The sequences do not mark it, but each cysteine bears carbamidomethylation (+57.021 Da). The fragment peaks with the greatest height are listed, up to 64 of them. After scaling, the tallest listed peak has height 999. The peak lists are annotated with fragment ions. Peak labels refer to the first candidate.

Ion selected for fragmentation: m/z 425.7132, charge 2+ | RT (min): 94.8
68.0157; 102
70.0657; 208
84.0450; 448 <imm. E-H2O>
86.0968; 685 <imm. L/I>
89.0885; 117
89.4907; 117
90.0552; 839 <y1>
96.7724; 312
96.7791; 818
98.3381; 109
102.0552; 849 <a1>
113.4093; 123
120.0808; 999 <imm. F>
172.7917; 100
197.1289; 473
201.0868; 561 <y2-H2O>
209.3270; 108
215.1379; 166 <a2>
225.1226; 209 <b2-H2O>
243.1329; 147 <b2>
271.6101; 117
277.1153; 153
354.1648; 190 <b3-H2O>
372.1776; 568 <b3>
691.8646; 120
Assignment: EIEIFEA
Probability correct: 75%
Other contenders: -
Neutral mass: 849.412 Da

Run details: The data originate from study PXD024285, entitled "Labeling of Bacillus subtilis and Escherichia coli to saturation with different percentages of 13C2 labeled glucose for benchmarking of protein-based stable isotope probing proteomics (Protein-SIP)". Species in the dataset: Escherichia coli and Bacillus subtilis subsp. subtilis 6051-HGW. Conditions of this sample: strain: ATCC 6051; material: cells; medium: Bacillus minimal medium with glucose; treatment: glucose-2-13C labeling; dose: 0% 13C2 glucose (natural abundance). Digestion protease: trypsin. Fragmentation by HCD; spectra measured on Q Exactive Plus.